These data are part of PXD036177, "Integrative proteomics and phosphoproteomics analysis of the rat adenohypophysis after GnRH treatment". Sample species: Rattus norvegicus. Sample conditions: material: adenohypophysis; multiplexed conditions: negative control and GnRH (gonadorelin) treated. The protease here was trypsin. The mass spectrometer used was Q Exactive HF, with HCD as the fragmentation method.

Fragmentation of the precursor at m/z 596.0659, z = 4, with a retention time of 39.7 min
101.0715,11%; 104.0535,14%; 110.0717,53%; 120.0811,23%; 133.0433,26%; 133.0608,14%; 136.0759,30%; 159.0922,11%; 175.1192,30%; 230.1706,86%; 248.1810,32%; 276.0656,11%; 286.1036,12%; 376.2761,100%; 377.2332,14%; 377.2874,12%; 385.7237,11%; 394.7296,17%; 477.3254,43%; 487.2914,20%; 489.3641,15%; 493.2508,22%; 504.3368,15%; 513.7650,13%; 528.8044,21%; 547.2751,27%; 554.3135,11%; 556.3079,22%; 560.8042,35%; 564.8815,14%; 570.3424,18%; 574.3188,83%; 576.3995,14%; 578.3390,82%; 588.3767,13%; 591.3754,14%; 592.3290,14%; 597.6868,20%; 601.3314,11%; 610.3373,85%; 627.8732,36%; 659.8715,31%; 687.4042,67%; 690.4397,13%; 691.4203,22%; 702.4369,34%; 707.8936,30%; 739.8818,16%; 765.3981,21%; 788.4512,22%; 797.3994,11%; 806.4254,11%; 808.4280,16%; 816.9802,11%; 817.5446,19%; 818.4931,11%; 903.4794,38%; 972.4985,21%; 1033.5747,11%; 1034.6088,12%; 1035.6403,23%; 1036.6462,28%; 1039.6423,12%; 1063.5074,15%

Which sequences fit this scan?
(+229.16)-WGTLTDC(+57.02)VVM(+15.99)RDPQTK(+229.16), probability 99%

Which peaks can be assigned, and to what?
mz,ion
376.2761,y1
477.3254,y2
702.4369,y4
560.8042,y7^2
610.3373,y8^2
659.8715,y9^2
739.8818,y10^2
797.3994,y11^2
574.3188,b3
687.4042,b4
788.4512,b5
903.4794,b6
1063.5074,b7
528.8044,y7-CH4SO^2
578.3390,y8-CH4SO^2
601.3314,y8-H2O^2
627.8732,y9-CH4SO^2
765.3981,y11-CH4SO^2
556.3079,b3-H2O
101.0715,Imm-Q
104.0535,Imm-M
133.0433,Imm-C(cam)
159.0922,Imm-W
230.1706,whole tag

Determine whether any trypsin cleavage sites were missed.
The number of missed sites is 1: after R11.

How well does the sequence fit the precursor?
The theoretical m/z is 596.0644, which gives an error of +2.5 ppm.

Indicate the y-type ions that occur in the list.
y1, y2, y4, y7, y8, y9, y10 and y11.

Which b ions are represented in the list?
b3, b4, b5, b6 and b7.